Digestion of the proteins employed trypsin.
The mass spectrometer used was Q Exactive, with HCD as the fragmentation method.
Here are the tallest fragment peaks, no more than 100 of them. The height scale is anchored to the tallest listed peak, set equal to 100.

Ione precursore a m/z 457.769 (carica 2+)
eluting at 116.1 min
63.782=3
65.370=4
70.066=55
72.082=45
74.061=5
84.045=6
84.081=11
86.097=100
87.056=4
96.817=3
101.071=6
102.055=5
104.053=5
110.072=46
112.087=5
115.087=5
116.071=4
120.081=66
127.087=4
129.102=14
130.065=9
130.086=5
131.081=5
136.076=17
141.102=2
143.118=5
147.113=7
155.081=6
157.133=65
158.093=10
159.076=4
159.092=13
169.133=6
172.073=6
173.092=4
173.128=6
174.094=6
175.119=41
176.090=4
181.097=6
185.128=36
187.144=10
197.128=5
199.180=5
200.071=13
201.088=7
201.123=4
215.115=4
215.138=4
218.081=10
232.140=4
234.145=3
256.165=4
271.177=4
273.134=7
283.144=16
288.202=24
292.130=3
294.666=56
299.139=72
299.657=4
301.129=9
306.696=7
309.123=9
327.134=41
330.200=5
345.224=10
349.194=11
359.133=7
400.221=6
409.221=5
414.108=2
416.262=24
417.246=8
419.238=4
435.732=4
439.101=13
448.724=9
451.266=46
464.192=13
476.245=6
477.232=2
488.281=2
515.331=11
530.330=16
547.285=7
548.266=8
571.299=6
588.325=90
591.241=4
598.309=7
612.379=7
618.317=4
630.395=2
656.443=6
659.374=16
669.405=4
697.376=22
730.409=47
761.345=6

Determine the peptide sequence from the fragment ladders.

Precursor at m/z 457.769 and 2+, hence neutral mass 913.523 Da.

y fragments, read from the C-terminus, starting with one water and one proton (19.018):
y1 175.119: +156.101 = R
y2 288.202: +113.083 = L/I
y3 417.246: +129.044 = E
y4 530.330: +113.084 = L/I
y5 659.374: +129.044 = E
y6 730.409: +71.035 = A
Gap between the last y ion and the whole peptide (MH+): 184.12 = a gap that may be A + L/I (this step gives no order)

The b ions, taken from the N-terminus, build up from a proton (1.007):
b2 185.128: +184.121 = a gap that may be A + L/I (this step gives no order)
b3 256.165: +71.037 = A

Reading, N- to C-terminus: [184.121]AELELR (unresolved stretches are given as masses). L = Leu or Ile.

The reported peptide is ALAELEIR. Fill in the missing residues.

The gap of 184.121 is AL, calculated 184.121.
The whole peptide comes to 913.523 Da, against 913.523 measured.

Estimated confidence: almost certain
Assignments:
m/z 86.097: imm. L/I
m/z 157.133: a2
m/z 730.409: y6
m/z 175.119: y1
m/z 185.128: b2
m/z 288.202: y2
m/z 659.374: y5
m/z 530.330: y4
m/z 158.093: y1-NH3
m/z 417.246: y3
m/z 400.221: y3-NH3
m/z 84.045: imm. E-H2O
m/z 112.087: imm. R-NH3
m/z 102.055: imm. E
m/z 271.177: y2-NH3
m/z 256.165: b3